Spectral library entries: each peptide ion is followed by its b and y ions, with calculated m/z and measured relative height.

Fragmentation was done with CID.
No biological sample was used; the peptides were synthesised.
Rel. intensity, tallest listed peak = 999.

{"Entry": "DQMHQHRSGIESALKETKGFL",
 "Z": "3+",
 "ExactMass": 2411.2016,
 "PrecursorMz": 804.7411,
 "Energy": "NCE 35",
 "mz": [244.093, 279.170, 283.171, 336.192, 375.133, 389.158, 464.287, 467.209, 468.282, 512.192, 539.236, 547.316, 565.334, 595.778, 640.251, 660.299, 694.377, 703.815, 739.334, 740.406, 777.310, 795.876, 818.457, 822.472, 859.923, 886.986, 924.445, 933.411, 935.556, 974.968, 1006.593, 1019.545, 1020.443, 1039.016, 1067.526, 1077.464, 1085.065, 1093.625, 1141.061, 1190.548, 1222.668, 1319.591, 1392.773, 1406.623, 1477.660, 1479.805, 1772.965],
 "intensity": [22, 17, 22, 19, 4, 26, 67, 57, 35, 60, 54, 43, 115, 136, 52, 200, 186, 159, 688, 287, 247, 999, 37, 166, 72, 185, 144, 147, 110, 52, 105, 161, 77, 51, 145, 99, 132, 108, 57, 16, 32, 42, 11, 9, 7, 9, 4],
 "annotation": ["b2", "y2", "y5²⁺", "y3", "b3", "b6²⁺", "y4", "b7²⁺", "y8²⁺", "b4", "b9²⁺", "y10²⁺", "y5", "b10²⁺", "b5", "b11²⁺", "y6", "b12²⁺", "b13²⁺", "y14²⁺", "b6", "b14²⁺", "y15²⁺", "y7", "b15²⁺", "y16²⁺", "b16²⁺", "b7", "y8", "b17²⁺", "y9", "y18²⁺", "b8", "b18²⁺", "b19²⁺", "b9", "y19²⁺", "y10", "b20²⁺", "b10", "y11", "b11", "y13", "b12", "b13", "y14", "y16"]}

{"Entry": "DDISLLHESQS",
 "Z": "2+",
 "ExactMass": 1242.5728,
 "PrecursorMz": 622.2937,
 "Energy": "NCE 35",
 "mz": [231.061, 234.108, 294.125, 321.140, 344.145, 407.209, 431.177, 450.183, 462.227, 505.743, 507.267, 544.261, 564.780, 569.772, 587.242, 657.345, 700.326, 794.404, 813.410, 900.442, 923.447, 1010.479, 1013.526, 1128.553, 1138.537],
 "intensity": [26, 31, 12, 8, 86, 5, 63, 23, 10, 94, 107, 70, 36, 999, 193, 120, 141, 107, 78, 224, 64, 173, 27, 1, 41],
 "annotation": ["b2", "y2", "y5²⁺", "y3", "b3", "y7²⁺", "b4", "y4", "b8²⁺", "b9²⁺", "y9²⁺", "b5", "y10²⁺", "b10²⁺", "y5", "b6", "y6", "b7", "y7", "y8", "b8", "b9", "y9", "y10", "b10"]}

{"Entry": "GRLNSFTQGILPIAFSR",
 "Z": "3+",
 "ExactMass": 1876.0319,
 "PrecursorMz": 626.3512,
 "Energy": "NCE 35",
 "mz": [205.113, 214.130, 221.132, 262.151, 264.648, 297.174, 327.214, 338.182, 345.700, 402.242, 409.219, 441.257, 458.784, 480.257, 481.246, 487.295, 537.788, 551.324, 593.341, 594.330, 601.848, 675.357, 675.382, 690.393, 699.399, 734.917, 776.405, 803.477, 808.451, 832.462, 851.967, 904.464, 910.513, 916.561, 961.485, 973.583, 1074.569, 1101.641, 1187.653, 1284.706, 1349.758],
 "intensity": [2, 7, 3, 28, 1, 8, 12, 8, 231, 227, 65, 14, 16, 116, 99, 48, 448, 93, 66, 712, 57, 161, 161, 999, 37, 111, 24, 308, 78, 33, 18, 34, 21, 33, 26, 60, 63, 6, 92, 1, 2],
 "annotation": ["y3²⁺", "b2", "b4²⁺", "y2", "b5²⁺", "y5²⁺", "b3", "b6²⁺", "y6²⁺", "y7²⁺", "y3", "b4", "y8²⁺", "y4", "b9²⁺", "y9²⁺", "b10²⁺", "y10²⁺", "y5", "b11²⁺", "y11²⁺", "b6", "y12²⁺", "y6", "b13²⁺", "b14²⁺", "b7", "y7", "b15²⁺", "y15²⁺", "b16²⁺", "b8", "y16²⁺", "y8", "b9", "y9", "b10", "y10", "b11", "b12", "y12"]}

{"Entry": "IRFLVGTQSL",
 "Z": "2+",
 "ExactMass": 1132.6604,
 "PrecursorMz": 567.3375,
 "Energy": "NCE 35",
 "mz": [219.134, 270.192, 315.210, 347.193, 417.261, 448.240, 458.274, 501.790, 505.262, 530.345, 604.330, 629.413, 686.435, 787.482, 864.483, 915.541, 1002.573, 1020.584],
 "intensity": [203, 142, 19, 94, 41, 8, 127, 999, 449, 475, 370, 901, 51, 161, 143, 341, 101, 29],
 "annotation": ["y2", "b2", "b5²⁺", "y3", "b3", "y4", "b8²⁺", "b9²⁺", "y5", "b4", "y6", "b5", "b6", "b7", "y8", "b8", "b9", "y9"]}

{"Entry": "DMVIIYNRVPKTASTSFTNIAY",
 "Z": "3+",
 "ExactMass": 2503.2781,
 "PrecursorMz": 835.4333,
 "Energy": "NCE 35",
 "mz": [247.075, 253.118, 346.143, 366.202, 459.227, 480.245, 503.263, 552.797, 572.311, 581.293, 601.324, 652.330, 665.371, 700.856, 715.895, 728.361, 735.375, 750.391, 794.929, 815.393, 828.441, 845.453, 849.417, 885.463, 888.969, 916.441, 962.503, 966.994, 1003.473, 1005.519, 1013.027, 1023.536, 1070.049, 1074.510, 1080.078, 1104.587, 1126.591, 1129.613, 1162.109, 1175.558, 1195.133, 1201.640, 1303.653, 1329.735, 1400.706],
 "intensity": [16, 50, 53, 21, 47, 16, 44, 70, 45, 30, 10, 6, 87, 55, 41, 19, 43, 36, 67, 82, 1, 45, 5, 24, 102, 17, 154, 64, 47, 31, 113, 110, 694, 10, 116, 129, 999, 53, 547, 12, 3, 2, 2, 1, 16],
 "annotation": ["b2", "y2", "b3", "y3", "b4", "y4", "b8²⁺", "b9²⁺", "b5", "y5", "b10²⁺", "y12²⁺", "b11²⁺", "y13²⁺", "b12²⁺", "y6", "b6", "y14²⁺", "b14²⁺", "y7", "y15²⁺", "b15²⁺", "b7", "y16²⁺", "b16²⁺", "y8", "b17²⁺", "y17²⁺", "y9", "b8", "b18²⁺", "y18²⁺", "b19²⁺", "y10", "y19²⁺", "b9", "b20²⁺", "y20²⁺", "b21²⁺", "y11", "y21²⁺", "b10", "y12", "b11", "y13"]}

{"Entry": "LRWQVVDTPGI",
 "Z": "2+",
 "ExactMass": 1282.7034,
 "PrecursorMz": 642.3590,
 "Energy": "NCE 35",
 "mz": [189.123, 270.192, 286.176, 342.203, 387.224, 449.251, 456.272, 502.251, 548.301, 576.812, 584.330, 585.817, 601.319, 683.399, 700.388, 782.467, 828.446, 897.494, 998.542, 1014.525, 1152.616, 1170.627],
 "intensity": [9, 56, 846, 39, 247, 73, 40, 137, 107, 793, 159, 606, 269, 399, 114, 499, 13, 806, 999, 64, 72, 11],
 "annotation": ["y2", "b2", "y3", "b5²⁺", "y4", "b7²⁺", "b3", "y5", "b9²⁺", "b10²⁺", "b4", "y10²⁺", "y6", "b5", "y7", "b6", "y8", "b7", "b8", "y9", "b10", "y10"]}

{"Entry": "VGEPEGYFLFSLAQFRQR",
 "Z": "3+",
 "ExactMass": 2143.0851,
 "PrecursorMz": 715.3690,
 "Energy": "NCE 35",
 "mz": [230.143, 286.140, 303.677, 367.706, 383.193, 403.225, 459.279, 459.767, 503.283, 512.235, 569.257, 576.817, 606.347, 633.359, 706.893, 732.320, 788.425, 805.443, 816.936, 879.388, 881.457, 918.527, 921.465, 929.984, 992.472, 994.505, 1005.559, 1023.016, 1139.541, 1152.627, 1265.711, 1538.753],
 "intensity": [1, 38, 2, 2, 1, 2, 1, 1, 8, 7, 3, 12, 1, 24, 98, 4, 26, 1, 88, 1, 45, 1, 7, 999, 1, 39, 1, 135, 1, 1, 1, 1],
 "annotation": ["y3²⁺", "b3", "y4²⁺", "y5²⁺", "b4", "y6²⁺", "y3", "y7²⁺", "y8²⁺", "b5", "b6", "y9²⁺", "y4", "y10²⁺", "y11²⁺", "b7", "y12²⁺", "y6", "y13²⁺", "b8", "y14²⁺", "y7", "b16²⁺", "y15²⁺", "b9", "y16²⁺", "y8", "y17²⁺", "b10", "y9", "y10", "b14"]}

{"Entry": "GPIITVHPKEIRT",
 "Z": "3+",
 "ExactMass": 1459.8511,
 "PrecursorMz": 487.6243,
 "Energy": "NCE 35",
 "mz": [155.081, 195.129, 268.166, 276.167, 359.716, 372.224, 381.250, 389.251, 408.242, 440.754, 472.290, 482.297, 490.288, 518.293, 536.811, 540.812, 581.366, 593.353, 597.354, 646.388, 653.896, 671.404, 702.422, 718.425, 743.441, 880.500, 943.572, 979.568, 1080.616],
 "intensity": [69, 1, 134, 2, 2, 111, 64, 47, 1, 84, 25, 9, 3, 17, 7, 582, 8, 2, 999, 10, 417, 2, 3, 29, 80, 8, 1, 1, 1],
 "annotation": ["b2", "y3²⁺", "b3", "y2", "b7²⁺", "y6²⁺", "b4", "y3", "b8²⁺", "y7²⁺", "b9²⁺", "b5", "y8²⁺", "y4", "b10²⁺", "y9²⁺", "b6", "b11²⁺", "y10²⁺", "y5", "y11²⁺", "b12²⁺", "y12²⁺", "b7", "y6", "y7", "b9", "y8", "y9"]}

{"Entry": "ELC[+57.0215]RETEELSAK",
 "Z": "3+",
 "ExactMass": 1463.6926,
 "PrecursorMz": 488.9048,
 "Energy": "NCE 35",
 "mz": [147.113, 153.095, 209.637, 218.150, 243.134, 274.158, 280.136, 305.182, 338.679, 344.658, 389.203, 395.182, 403.165, 418.266, 453.724, 459.703, 524.224, 531.775, 547.309, 559.266, 580.766, 611.790, 624.282, 668.332, 676.351, 688.308, 777.399, 789.356, 906.441, 918.399, 1047.441],
 "intensity": [26, 3, 11, 67, 31, 45, 1, 296, 101, 12, 112, 24, 23, 341, 40, 28, 39, 330, 759, 9, 19, 275, 21, 27, 999, 12, 132, 3, 10, 3, 1],
 "annotation": ["y1", "y3²⁺", "y4²⁺", "y2", "b2", "y5²⁺", "b4²⁺", "y3", "y6²⁺", "b5²⁺", "y7²⁺", "b6²⁺", "b3", "y4", "y8²⁺", "b7²⁺", "b8²⁺", "y9²⁺", "y5", "b4", "b9²⁺", "y10²⁺", "b10²⁺", "y11²⁺", "y6", "b5", "y7", "b6", "y8", "b7", "b8"]}

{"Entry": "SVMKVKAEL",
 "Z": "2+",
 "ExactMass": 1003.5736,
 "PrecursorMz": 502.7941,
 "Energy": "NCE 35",
 "mz": [187.108, 261.145, 273.159, 280.176, 318.148, 332.182, 337.207, 344.224, 409.744, 437.247, 446.243, 459.278, 460.277, 545.312, 559.345, 673.407, 687.440, 744.444, 818.480, 873.486, 917.549],
 "intensity": [307, 81, 129, 11, 135, 45, 24, 198, 926, 560, 999, 229, 259, 181, 449, 78, 712, 145, 659, 90, 2],
 "annotation": ["b2", "y2", "b5²⁺", "y5²⁺", "b3", "y3", "b6²⁺", "y6²⁺", "y7²⁺", "b8²⁺", "b4", "y8²⁺", "y4", "b5", "y5", "b6", "y6", "b7", "y7", "b8", "y8"]}

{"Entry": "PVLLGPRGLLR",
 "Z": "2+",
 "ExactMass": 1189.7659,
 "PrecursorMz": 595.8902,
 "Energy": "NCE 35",
 "mz": [175.119, 197.128, 288.203, 310.213, 356.235, 367.240, 384.746, 401.287, 423.297, 441.288, 452.292, 458.309, 480.318, 497.830, 508.834, 547.364, 577.371, 614.410, 711.462, 733.472, 768.484, 790.493, 881.568, 903.577, 994.652, 1016.661, 1093.720],
 "intensity": [181, 384, 49, 608, 56, 91, 123, 70, 160, 216, 140, 298, 122, 399, 55, 232, 421, 20, 145, 193, 199, 61, 73, 157, 45, 999, 8],
 "annotation": ["y1", "b2", "y2", "b3", "y6²⁺", "b7²⁺", "y7²⁺", "y3", "b4", "y8²⁺", "b9²⁺", "y4", "b5", "y9²⁺", "b10²⁺", "y10²⁺", "b6", "y5", "y6", "b7", "y7", "b8", "y8", "b9", "y9", "b10", "y10"]}

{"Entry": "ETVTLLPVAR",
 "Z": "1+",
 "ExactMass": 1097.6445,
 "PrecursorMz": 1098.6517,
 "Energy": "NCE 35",
 "mz": [330.166, 345.224, 431.214, 442.277, 544.298, 555.361, 657.382, 668.445, 754.435, 769.493, 853.503, 868.561, 924.540, 969.609],
 "intensity": [1, 5, 18, 292, 38, 113, 38, 114, 6, 78, 7, 93, 10, 999],
 "annotation": ["b3", "y3", "b4", "y4", "b5", "y5", "b6", "y6", "b7", "y7", "b8", "y8", "b9", "y9"]}